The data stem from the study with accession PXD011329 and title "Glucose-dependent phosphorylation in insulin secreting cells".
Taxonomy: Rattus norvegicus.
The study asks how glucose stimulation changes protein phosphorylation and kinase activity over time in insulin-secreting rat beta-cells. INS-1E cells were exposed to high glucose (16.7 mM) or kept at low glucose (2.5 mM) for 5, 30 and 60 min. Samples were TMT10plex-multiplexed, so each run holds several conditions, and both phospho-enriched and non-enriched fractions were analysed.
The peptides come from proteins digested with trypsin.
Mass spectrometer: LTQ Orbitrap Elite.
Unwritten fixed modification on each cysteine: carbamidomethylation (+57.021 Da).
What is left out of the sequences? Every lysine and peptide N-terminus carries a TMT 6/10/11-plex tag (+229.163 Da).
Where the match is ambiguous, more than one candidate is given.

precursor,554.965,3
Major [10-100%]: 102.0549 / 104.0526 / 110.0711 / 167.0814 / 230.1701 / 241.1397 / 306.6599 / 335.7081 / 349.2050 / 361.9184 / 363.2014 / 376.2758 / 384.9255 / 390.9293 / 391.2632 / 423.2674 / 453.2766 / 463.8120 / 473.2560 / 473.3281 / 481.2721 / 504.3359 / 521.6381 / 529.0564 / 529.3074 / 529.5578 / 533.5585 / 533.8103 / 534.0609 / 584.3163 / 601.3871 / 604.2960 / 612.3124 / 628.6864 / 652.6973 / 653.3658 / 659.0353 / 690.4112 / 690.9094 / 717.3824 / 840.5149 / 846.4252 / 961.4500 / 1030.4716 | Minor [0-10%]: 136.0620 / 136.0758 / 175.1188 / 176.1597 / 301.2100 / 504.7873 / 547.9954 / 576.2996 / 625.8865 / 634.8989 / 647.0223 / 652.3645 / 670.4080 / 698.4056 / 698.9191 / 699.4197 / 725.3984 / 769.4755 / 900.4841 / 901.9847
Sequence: GGHMIAVS[+79.9663]PQK (confidence 99%)
PTMs: phosphorylation on S8 | Intensity explained: 31% | Protein: YEATS domain-containing protein 2 (Yeats2, A6JSC0) | Protein's organism: Rattus norvegicus | Order taken from the database: G1-H3, A6-S8
What each peak is: imm. M 104.0526, imm. H 110.0711, cleaved tag 230.1701, b3^2 241.1397, b4^2 306.6599, y4-H3PO4^2 335.7081, b5^2 363.2014, y1 376.2758, a3 453.2766, b3 481.2721, y2 504.3359, a4 584.3163, y3 601.3871, b4 612.3124, y4-H3PO4 670.4080, b5 725.3984, y5-H3PO4 769.4755, y6-H3PO4 840.5149